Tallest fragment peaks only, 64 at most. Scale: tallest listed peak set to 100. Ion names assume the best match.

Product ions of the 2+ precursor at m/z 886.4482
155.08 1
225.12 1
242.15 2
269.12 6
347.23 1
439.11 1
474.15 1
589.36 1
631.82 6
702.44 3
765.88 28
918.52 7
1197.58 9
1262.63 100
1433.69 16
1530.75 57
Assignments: 347.23: y3 +SLK, 589.36: y5 +EL, 702.44: y6 +L, 918.52: y8 +TD, 1262.63: y11 +PSC(cam), 631.82: y11++, 1433.69: y13 +GN, 1530.75: y14 +P, 765.88: y14++, 242.15: b2 +IQ, 225.12: b2-NH3, 155.08: int PG, 269.12: int PGN
Candidates, best first:
#1 IQPGNPSC(cam)TDLELSLK - probable
Precursor error: -0.2 ppm | Matched intensity: 95% | Cleavages seen: 7 of 15 | Taxon: Homo sapiens

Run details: The material is from Homo sapiens. Peptides were produced with trypsin as the protease. Instrument | Q Exactive.